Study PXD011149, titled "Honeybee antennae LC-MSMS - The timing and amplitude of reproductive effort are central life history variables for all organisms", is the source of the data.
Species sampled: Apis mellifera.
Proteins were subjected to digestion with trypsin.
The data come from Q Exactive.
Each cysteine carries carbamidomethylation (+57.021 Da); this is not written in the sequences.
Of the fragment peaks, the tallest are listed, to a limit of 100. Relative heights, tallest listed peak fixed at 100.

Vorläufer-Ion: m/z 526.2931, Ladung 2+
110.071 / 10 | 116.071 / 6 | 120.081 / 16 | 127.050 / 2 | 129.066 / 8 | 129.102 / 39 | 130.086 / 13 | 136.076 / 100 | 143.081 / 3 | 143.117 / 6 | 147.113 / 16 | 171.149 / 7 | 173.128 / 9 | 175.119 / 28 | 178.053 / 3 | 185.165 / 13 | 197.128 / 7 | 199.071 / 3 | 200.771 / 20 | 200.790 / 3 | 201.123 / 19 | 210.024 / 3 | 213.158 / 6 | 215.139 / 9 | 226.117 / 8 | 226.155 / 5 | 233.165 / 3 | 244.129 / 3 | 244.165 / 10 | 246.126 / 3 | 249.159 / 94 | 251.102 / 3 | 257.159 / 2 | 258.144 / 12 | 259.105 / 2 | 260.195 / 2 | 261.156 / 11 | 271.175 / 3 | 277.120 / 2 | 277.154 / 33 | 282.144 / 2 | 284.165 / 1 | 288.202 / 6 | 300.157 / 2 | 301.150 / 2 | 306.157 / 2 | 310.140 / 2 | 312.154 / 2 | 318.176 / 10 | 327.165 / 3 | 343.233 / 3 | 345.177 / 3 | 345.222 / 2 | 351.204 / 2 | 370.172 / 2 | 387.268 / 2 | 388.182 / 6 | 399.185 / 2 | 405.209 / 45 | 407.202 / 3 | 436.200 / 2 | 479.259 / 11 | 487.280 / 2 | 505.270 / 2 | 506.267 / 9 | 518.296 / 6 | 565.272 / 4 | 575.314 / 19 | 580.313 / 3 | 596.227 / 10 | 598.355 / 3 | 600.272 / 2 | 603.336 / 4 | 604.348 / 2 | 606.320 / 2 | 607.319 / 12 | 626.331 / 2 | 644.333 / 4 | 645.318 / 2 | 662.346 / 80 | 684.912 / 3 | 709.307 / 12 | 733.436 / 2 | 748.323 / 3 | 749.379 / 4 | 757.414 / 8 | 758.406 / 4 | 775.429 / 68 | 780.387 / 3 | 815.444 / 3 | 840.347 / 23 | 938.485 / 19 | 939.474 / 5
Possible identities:
1. IYISGISGNK - 99%
Formula: C47H78N12O15
Monoisotopic mass: 1050.5710 Da
Explained intensity: 64%
Bond coverage: 9 of 9
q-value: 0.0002
Species: Apis mellifera
Measured neutral mass: 1050.572 Da
Stretches of unproven order: none
Ion assignments: {"y1": 147.113, "y2": 261.156, "y3": 318.176, "y4": 405.209, "y5": 518.296, "y6": 575.314, "y7": 662.346, "y8": 775.429, "y9": 938.485, "b2": 277.154, "y1-18": 129.102, "y1-17": 130.086, "y2-17": 244.129, "y3-17": 301.150, "y4-17": 388.182, "y7-18": 644.333, "y7-17": 645.318, "y8-18": 757.414, "y8-17": 758.406, "a2": 249.159, "internal IS-28": 173.128, "internal IS": 201.123, "internal ISG": 258.144, "internal SGN": 259.105, "internal SGIS": 345.177, "imm(Y)": 136.076}